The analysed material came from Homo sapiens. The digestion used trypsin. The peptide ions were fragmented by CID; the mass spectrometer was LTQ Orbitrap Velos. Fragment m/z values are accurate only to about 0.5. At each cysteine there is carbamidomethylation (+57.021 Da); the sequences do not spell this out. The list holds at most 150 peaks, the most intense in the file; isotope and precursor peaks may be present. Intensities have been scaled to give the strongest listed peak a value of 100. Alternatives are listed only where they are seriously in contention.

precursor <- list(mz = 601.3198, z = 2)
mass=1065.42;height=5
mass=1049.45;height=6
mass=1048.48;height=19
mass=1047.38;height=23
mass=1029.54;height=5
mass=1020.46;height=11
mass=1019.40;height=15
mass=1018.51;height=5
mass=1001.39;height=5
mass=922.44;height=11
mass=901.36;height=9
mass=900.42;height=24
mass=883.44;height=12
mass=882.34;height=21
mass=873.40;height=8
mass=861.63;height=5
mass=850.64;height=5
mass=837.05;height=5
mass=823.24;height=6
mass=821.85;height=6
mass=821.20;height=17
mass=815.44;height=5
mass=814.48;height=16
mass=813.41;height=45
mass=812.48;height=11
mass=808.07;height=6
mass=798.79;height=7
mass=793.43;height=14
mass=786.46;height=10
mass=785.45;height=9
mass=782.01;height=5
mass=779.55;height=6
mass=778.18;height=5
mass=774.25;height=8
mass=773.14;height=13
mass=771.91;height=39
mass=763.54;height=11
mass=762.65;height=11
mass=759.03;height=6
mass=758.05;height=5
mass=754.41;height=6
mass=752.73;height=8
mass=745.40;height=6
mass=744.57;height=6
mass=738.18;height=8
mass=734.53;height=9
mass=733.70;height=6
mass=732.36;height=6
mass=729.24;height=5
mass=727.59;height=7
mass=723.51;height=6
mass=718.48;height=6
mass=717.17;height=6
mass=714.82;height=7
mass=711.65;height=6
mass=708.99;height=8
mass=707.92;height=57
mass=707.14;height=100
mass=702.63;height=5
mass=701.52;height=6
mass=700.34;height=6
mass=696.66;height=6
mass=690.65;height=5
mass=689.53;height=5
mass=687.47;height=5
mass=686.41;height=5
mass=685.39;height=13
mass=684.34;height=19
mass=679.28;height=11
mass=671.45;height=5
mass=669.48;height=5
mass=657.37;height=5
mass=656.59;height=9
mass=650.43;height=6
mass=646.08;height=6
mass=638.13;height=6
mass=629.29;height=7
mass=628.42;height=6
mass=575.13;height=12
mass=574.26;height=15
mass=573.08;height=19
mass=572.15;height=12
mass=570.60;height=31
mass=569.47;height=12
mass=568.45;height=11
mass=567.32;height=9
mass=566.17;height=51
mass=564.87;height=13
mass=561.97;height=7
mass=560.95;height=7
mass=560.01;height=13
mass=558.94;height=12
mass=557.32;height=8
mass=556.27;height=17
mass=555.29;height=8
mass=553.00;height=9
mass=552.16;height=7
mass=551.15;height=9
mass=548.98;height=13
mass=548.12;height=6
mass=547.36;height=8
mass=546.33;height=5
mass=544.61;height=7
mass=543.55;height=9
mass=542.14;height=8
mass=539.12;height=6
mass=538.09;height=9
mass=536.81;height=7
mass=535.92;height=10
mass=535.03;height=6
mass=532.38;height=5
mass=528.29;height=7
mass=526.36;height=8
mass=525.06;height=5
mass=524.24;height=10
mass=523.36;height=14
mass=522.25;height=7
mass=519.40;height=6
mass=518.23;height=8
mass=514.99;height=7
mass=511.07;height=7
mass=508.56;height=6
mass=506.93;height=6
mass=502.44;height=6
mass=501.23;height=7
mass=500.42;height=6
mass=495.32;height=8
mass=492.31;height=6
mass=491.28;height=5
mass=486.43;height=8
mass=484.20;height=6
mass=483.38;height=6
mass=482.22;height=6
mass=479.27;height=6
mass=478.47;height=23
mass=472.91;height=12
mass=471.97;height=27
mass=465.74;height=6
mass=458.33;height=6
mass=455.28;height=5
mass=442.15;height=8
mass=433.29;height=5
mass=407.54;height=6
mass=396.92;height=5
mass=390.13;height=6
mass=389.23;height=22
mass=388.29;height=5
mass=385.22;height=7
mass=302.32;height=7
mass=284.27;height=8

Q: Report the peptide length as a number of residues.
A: Peptide length = 9 residues.

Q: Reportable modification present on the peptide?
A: Yes, it bears a heavy SILAC label on R2 and a heavy SILAC label on K9.

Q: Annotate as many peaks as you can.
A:
* 389.23 = y3 +SFK(+8)
* 518.23 = y4 +E
* 793.43 = y6 +FQ
* 922.44 = y7 +E
* 556.27 = b4
* 684.34 = b5 +Q
* 813.41 = b6 +E
* 900.42 = b7 +S
* 501.23 = y4-NH3
* 629.29 = y5-NH3
* 882.34 = b7-H2O
* 390.13 = y3 iso1
* 557.32 = b4 iso1
* 814.48 = b6 iso1
* 901.36 = b7 iso1

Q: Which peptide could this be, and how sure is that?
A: LR(+10)EFQESFK(+8)
Est. probability: 0.99

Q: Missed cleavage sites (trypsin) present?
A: It has none.

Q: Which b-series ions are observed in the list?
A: b4, b5, b6 and b7.